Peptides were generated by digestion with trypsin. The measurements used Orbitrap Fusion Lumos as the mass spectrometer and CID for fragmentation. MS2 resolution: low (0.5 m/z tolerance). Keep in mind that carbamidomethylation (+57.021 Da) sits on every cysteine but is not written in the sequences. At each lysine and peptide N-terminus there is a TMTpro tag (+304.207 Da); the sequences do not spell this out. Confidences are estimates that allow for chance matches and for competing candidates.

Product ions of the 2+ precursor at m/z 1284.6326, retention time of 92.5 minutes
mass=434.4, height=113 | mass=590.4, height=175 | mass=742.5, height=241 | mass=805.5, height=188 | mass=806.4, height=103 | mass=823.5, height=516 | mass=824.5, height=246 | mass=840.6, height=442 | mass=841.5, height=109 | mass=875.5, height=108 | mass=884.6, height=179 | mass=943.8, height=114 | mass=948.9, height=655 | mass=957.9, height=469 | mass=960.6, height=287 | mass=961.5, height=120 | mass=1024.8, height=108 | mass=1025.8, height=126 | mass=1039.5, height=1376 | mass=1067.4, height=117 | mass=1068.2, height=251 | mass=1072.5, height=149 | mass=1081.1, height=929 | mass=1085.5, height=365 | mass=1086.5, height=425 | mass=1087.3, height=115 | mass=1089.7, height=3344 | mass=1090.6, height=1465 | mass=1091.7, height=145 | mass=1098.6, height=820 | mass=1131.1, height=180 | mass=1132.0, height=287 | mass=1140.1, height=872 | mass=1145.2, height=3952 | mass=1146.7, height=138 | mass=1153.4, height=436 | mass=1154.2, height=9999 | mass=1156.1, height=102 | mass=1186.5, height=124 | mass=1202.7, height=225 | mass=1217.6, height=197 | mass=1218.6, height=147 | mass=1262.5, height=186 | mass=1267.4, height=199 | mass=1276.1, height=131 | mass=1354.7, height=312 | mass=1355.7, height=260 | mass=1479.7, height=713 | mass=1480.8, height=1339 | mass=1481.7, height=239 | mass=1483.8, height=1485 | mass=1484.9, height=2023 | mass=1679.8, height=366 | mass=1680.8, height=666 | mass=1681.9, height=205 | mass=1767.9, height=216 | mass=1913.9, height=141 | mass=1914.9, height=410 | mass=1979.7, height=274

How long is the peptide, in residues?
The peptide is 20 residues long.

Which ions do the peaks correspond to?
{"1085.5": "y9", "1479.7": "y13", "1068.2": "y19++", "960.6": "b6", "1089.7": "b7 +E", "1354.7": "b10 +PPA", "1483.8": "b11 +E", "742.5": "b11++", "1679.8": "b13 +PV", "840.6": "b13++", "961.5": "b6 isotope", "1090.6": "b7 isotope", "1355.7": "b10 isotope"}

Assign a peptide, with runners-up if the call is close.
ERPGSEEPPAEPVSFYTQPF
Estimated probability: 0.99

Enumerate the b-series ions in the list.
b6, b7, b10, b11 and b13.

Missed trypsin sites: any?
Missed cleavages: none.